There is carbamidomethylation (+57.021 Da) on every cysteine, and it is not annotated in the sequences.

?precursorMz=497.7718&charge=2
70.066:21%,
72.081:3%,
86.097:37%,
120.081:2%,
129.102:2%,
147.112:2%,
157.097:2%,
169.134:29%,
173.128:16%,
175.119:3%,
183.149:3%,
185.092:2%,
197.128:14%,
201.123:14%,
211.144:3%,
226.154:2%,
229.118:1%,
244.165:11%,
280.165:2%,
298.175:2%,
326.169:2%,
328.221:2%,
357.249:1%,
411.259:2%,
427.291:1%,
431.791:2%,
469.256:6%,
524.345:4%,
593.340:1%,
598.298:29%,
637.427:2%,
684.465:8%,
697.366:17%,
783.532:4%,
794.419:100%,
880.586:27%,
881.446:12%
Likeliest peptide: ISPVEFFR
How sure: secure
Mods: none
Molecular formula: C48H71N11O12
Theoretical neutral mass: 993.5284 Da
Mass error: +0.7 ppm
Cleavages seen: 6 of 7
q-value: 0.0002
Interpreted peaks: [(175.119, "y1"), (469.256, "y3"), (598.298, "y4"), (697.366, "y5"), (794.419, "y6"), (881.446, "y7"), (201.123, "b2"), (298.175, "b3"), (280.165, "b3-H2O"), (173.128, "a2"), (157.097, "int. SP-CO"), (169.134, "int. PV-CO"), (185.092, "int. SP"), (197.128, "int. PV"), (229.118, "int. VE"), (326.169, "int. PVE"), (70.066, "imm(P)"), (72.081, "imm(V)"), (86.097, "imm(L/I)"), (120.081, "imm(F)")]

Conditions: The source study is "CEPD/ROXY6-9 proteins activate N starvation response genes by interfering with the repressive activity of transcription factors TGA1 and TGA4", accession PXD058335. Sample: Arabidopsis thaliana. Experimental condition: strain: Col-0; material: root; treatment: biotin 150 µM, 1 h; extract: streptavidin pull-down of biotinylated proteins. The sample was digested using trypsin. The measurements were made on Q Exactive HF. Fragment peaks have been charge-reduced to 1+ wherever their charge could be determined.